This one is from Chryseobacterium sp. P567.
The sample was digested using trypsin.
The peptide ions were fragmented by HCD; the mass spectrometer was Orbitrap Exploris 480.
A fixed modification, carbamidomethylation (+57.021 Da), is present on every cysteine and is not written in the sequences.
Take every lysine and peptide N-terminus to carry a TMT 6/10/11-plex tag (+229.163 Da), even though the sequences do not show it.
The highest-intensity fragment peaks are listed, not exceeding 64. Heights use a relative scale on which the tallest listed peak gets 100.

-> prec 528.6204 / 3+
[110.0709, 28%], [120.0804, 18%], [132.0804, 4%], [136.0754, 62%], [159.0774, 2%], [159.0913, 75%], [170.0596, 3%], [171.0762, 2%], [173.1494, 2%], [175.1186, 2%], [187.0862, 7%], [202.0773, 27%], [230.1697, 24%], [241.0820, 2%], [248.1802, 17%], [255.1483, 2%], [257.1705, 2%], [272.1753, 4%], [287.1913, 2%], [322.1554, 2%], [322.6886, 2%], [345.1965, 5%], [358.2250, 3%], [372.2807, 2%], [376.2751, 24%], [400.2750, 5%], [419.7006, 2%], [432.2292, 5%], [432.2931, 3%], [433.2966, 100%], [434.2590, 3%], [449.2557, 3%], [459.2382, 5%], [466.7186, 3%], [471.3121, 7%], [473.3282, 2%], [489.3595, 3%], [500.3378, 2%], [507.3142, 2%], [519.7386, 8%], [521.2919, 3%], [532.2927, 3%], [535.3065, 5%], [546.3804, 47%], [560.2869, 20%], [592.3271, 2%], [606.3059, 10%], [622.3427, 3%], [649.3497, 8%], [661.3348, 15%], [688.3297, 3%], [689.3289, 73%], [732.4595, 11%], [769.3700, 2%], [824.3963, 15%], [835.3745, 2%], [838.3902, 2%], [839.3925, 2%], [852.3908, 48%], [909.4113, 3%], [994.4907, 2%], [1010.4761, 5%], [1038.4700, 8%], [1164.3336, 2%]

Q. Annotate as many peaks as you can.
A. 433.2966 -> y2, 159.0913 -> immonium W, 689.3289 -> b4, 136.0754 -> immonium Y, 852.3908 -> b5, 546.3804 -> y3, 376.2751 -> y1, 230.1697 -> tag ion, 560.2869 -> b3, 661.3348 -> a4, 824.3963 -> a5, 732.4595 -> y4, 1038.4700 -> b6, 345.1965 -> b1, 432.2292 -> b2, 1010.4761 -> a6, 532.2927 -> a3

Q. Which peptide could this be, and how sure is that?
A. DSQEYWIGK (almost certain)

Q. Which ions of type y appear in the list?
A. y1, y2, y3 and y4.

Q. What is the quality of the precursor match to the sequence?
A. Calc. m/z 528.6205, error -0.2 ppm.

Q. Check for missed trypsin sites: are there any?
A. No missed sites.